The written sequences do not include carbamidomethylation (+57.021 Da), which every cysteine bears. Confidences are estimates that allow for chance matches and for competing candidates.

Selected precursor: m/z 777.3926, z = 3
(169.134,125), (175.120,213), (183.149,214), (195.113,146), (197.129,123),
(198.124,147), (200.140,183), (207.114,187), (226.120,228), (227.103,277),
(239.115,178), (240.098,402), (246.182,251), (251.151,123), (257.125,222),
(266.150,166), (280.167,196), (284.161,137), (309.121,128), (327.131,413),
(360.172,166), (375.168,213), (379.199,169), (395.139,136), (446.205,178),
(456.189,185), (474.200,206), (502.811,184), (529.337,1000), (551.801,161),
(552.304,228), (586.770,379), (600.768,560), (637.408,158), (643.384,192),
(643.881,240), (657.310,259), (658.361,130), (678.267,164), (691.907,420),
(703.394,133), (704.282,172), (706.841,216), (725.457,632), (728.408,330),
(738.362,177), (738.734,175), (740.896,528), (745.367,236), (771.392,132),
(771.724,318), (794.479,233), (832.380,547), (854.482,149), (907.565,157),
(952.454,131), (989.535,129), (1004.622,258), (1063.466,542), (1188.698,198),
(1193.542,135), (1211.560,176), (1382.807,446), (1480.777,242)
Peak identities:
169.134: PV-CO internal
195.113: PP internal
197.129: PV internal
200.140: AK internal
239.115: b2-H2O
240.098: b2-NH3
246.182: y2
257.125: b2
266.150: VPS-H2O internal
284.161: VPS internal
327.131: b3-NH3
360.172: CAK internal
379.199: PPPS internal
395.139: SFC internal
474.200: b4-NH3
502.811: y10-H3PO4 2+
529.337: y5
551.801: y10 2+
643.384: y13-H3PO4 2+
643.881: y13-H3PO4 2+ iso1
691.907: y14-H3PO4 2+
704.282: b6-H2O
725.457: y7
740.896: y14 2+
771.392: precursor-H2O 3+
771.724: precursor-NH3 3+
794.479: y8-H3PO4
832.380: b7-H2O
907.565: y9-H3PO4
1004.622: y10-H3PO4
1188.698: y12-H3PO4
1211.560: b11-NH3
1382.807: y14-H3PO4
1480.777: y14
Call: QQSFCAKPPPSPLS(+79.97)PVPSVVK, 0.99
Modifications: phosphorylation on S14
Monoisotopic mass: 2329.1542 Da
Precursor error: +0.8 ppm
Residues the ladder does not order: S3-K7, P8-S11, P12-S14, P15-V16, P17-V19, V20-K21

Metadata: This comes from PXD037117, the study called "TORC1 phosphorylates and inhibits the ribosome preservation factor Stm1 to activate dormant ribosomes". The study's record names Saccharomyces cerevisiae and Homo sapiens. Sample details: extract: phosphopeptides (Fe(III)-IMAC enrichment). Note that the instrument was Orbitrap Fusion Lumos.